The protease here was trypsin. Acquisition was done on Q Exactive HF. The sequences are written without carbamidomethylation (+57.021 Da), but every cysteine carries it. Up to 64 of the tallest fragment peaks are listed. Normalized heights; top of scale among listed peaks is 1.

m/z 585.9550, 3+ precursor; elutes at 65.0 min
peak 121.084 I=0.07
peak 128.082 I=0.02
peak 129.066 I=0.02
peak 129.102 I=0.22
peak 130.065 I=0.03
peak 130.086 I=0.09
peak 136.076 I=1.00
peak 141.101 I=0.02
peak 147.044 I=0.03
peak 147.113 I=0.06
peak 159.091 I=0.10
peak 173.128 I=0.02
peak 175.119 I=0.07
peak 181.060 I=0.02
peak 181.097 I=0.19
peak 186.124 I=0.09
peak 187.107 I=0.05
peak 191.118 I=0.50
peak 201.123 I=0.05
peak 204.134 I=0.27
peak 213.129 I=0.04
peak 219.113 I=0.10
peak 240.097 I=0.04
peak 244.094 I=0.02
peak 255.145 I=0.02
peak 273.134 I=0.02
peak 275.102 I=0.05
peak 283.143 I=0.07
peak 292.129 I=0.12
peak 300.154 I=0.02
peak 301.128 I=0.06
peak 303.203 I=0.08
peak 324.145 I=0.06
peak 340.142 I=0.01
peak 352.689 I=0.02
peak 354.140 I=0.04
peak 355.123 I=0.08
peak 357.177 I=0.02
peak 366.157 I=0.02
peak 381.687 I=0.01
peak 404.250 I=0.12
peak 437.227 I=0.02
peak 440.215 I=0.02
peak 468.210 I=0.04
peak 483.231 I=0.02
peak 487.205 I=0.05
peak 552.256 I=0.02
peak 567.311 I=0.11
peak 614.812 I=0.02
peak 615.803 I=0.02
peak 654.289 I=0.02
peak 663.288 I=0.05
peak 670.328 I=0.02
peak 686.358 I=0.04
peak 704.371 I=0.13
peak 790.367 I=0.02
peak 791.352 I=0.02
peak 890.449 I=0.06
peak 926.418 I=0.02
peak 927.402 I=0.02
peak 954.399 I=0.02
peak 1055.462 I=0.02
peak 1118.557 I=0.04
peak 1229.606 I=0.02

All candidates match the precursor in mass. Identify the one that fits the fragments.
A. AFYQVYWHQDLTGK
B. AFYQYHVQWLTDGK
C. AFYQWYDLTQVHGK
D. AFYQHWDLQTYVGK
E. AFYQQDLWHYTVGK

The answer is AFYQQDLWHYTVGK, option E.

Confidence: 0.99
Ion assignments: 129.102: y1-H2O, 130.086: y1-NH3, 136.076: immonium Y, 147.113: y1, 159.091: immonium W, 173.128: int TV-CO, 186.124: y2-H2O, 187.107: y2-NH3, 191.118: a2, 201.123: int TV, 204.134: y2, 219.113: b2, 244.094: int QD, 273.134: int HY-CO, 292.129: int YQ, 301.128: int HY, 303.203: y3, 324.145: int WH, 352.689: y6++, 357.177: int QDL, 404.250: y4, 437.227: int LWH, 487.205: int WHY, 552.256: int DLWH, 567.311: y5, 614.812: y10-H2O++, 686.358: y6-H2O, 704.371: y6, 890.449: y7, 1118.557: y9, 1229.606: y10-NH3